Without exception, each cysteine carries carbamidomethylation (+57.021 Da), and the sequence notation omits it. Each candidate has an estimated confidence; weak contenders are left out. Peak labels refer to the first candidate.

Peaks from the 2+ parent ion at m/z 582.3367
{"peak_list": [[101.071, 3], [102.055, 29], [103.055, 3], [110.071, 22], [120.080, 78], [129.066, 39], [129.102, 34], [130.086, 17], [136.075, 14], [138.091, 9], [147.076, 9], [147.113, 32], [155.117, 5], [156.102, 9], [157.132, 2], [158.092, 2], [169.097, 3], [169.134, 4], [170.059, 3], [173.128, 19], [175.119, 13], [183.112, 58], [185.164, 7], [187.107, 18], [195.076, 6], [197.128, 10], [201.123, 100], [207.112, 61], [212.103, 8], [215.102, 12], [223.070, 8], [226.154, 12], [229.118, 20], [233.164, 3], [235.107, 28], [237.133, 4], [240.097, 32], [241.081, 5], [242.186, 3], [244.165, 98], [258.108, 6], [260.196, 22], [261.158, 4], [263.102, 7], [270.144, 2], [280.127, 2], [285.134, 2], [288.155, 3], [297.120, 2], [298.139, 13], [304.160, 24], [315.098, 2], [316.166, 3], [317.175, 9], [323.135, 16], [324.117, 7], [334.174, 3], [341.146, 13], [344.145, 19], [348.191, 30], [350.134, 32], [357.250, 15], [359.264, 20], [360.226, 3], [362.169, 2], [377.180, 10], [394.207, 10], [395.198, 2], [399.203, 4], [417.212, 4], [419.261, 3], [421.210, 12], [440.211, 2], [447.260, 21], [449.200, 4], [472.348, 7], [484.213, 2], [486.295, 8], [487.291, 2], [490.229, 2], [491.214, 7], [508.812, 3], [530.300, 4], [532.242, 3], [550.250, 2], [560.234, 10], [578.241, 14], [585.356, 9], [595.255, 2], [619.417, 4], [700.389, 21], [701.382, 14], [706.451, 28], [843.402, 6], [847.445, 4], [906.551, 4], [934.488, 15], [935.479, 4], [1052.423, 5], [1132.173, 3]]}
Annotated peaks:
| m/z | ion |
|---|---|
| 147.113 | y1 |
| 260.196 | y2 |
| 359.264 | y3 |
| 472.348 | y4 |
| 619.417 | y5 |
| 706.451 | y6 |
| 258.108 | b2 |
| 129.102 | y1-H2O |
| 130.086 | y1-NH3 |
| 242.186 | y2-H2O |
| 508.812 | y9-H2O^2 |
| 240.097 | b2-H2O |
| 241.081 | b2-NH3 |
| 341.146 | b3-H2O |
| 440.211 | b4-H2O |
| 102.055 | a1 |
| 270.144 | TVS-H2O internal |
| 288.155 | TVS internal |
| 316.166 | VSF-H2O internal |
| 334.174 | VSF internal |
| 348.191 | SFI internal |
| 360.226 | FIV internal |
| 447.260 | VSFI internal |
| 101.071 | imm. Q |
| 120.080 | imm. F |
Leading candidate: EQTVSFIVLK, high, 99%
Modifications: none; Formula: C54H90N12O16; Theoretical neutral mass: 1162.6598 Da; Mass error: -0.8 ppm; Explained intensity: 30%; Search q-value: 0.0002; Protein: AMP-dependent synthetase/ligase domain-containing protein (HMPREF9195_00713, A0AA87NSS9); Residues: 387-396; Observed mass: 1162.659 Da; Stretches of unproven order: E1-Q2, T3-V4

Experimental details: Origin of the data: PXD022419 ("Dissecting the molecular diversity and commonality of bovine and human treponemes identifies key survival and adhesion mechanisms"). Sample conditions: material: cell pellet. The protein sample was treated with trypsin for digestion. The mass spectrometer used for acquisition was Q Exactive.